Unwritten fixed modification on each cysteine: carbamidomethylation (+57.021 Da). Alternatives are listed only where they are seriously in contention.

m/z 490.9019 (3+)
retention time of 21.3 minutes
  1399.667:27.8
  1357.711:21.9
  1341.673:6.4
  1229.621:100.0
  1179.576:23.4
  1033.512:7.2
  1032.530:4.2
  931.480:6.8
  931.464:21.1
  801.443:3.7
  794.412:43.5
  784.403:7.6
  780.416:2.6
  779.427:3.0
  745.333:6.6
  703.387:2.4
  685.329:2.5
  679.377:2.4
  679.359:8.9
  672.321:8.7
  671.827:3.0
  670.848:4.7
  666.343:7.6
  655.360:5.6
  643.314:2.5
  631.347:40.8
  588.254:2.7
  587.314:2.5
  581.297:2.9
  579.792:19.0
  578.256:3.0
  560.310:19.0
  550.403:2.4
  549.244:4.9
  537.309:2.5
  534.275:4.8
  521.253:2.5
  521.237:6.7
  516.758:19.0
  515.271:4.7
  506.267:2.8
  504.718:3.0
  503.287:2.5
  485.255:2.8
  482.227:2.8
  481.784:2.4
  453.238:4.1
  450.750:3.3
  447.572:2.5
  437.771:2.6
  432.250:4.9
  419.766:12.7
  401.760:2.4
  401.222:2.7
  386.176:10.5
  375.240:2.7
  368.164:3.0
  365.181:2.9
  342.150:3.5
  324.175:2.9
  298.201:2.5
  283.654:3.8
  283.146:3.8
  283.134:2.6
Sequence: AGYFTHYAGAGTVR, very high
Chemical formula: C67H95N19O19
Calculated monoisotopic mass: 1469.7052 Da
Share of listed intensity explained: 37%
Bond coverage: 11 of 13
Peaks accounted for: 794.41 y8 | 631.35 y7 | 1399.67 y13 | 1179.58 y11 | 516.76 y10++ | 560.31 y6 | 931.48 y9 | 432.25 y4 | 549.24 internal YFTH | 1032.53 y10 | 671.83 y12++ | 581.30 y11-H2O++ | 375.24 y3 | 503.29 y5

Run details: The enzyme used for digestion was trypsin.